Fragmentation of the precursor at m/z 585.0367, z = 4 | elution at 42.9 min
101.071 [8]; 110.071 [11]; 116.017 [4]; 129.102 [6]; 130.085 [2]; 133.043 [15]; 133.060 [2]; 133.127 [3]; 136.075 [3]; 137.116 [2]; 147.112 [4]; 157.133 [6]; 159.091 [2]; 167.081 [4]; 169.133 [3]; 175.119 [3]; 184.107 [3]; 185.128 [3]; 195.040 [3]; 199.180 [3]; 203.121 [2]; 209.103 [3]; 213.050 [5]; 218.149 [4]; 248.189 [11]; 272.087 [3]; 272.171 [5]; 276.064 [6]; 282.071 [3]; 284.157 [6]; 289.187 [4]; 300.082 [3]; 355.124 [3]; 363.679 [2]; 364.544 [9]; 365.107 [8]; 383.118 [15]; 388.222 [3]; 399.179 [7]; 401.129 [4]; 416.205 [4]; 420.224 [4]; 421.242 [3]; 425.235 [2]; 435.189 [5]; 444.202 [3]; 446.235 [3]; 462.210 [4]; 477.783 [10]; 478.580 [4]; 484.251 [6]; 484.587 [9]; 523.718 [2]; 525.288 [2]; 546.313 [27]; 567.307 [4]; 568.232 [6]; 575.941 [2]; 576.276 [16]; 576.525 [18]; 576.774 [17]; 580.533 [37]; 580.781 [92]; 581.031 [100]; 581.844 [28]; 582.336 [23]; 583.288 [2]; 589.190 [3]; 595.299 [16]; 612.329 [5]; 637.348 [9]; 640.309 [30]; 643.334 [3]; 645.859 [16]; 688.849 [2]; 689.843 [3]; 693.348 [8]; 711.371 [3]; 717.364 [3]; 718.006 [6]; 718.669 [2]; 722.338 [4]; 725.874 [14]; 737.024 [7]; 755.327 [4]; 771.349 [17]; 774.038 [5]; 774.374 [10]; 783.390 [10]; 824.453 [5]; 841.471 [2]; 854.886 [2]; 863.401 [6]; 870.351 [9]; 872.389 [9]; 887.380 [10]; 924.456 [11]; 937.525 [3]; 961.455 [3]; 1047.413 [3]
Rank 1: QMRPVC[Carbamidomethyl]DC[Carbamidomethyl]QAHLLWNRPR
Match probability: 99%
Modifications: carbamidomethylation on C6 and carbamidomethylation on C8
Precursor error: -1.0 ppm
Cleavages seen: 13 of 17
Protein match: Protein arginine N-methyltransferase 7 (PRMT7, Q9NVM4)
Residues: 361-378
Species: Homo sapiens
Neutral mass: 2336.118 Da
Annotated peaks:
101.071 a1
110.071 H immonium
133.043 C(cam) immonium
159.091 W immonium
175.119 y1
209.103 int. AH
272.171 y2
276.064 int. C[Carbamidomethyl]D
364.544 y8^3+
388.222 y9^3+
399.179 b3-NH3
416.205 b3
421.242 y6^2+
435.189 b7-H2O^2+
444.202 b7^2+
477.783 y7^2+
484.251 y11^3+
484.587 y11^3+ 13C
525.288 y4-NH3
546.313 y8^2+
575.941 y13^3+
580.533 parent-H2O^4+
580.781 parent-NH3^4+
581.031 parent-NH3^4+ 13C
595.299 b5-NH3
612.329 b5
637.348 y10-NH3^2+
645.859 y10^2+
693.348 y16^3+
711.371 y5-NH3
717.364 y11-NH3^2+
725.874 y11^2+
737.024 y17^3+
755.327 b6-NH3
774.374 y12-H2O^2+
783.390 y12^2+
824.453 y6-NH3
841.471 y6
854.886 y13-NH3^2+
863.401 y13^2+
870.351 b7-NH3
887.380 b7
937.525 y7-NH3
961.455 y15^2+
1047.413 b8

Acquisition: The biological source of the sample is Homo sapiens. The sample: extract: whole proteome; method: triplex SILAC (light/medium/heavy), basic reversed-phase fractionation, Q Exactive; silac mix: light lenalidomide 1 uM, medium lenalidomide 10 uM, heavy DMSO; fraction: 14. Proteolysis was carried out with trypsin. The peptide ions were fragmented by HCD.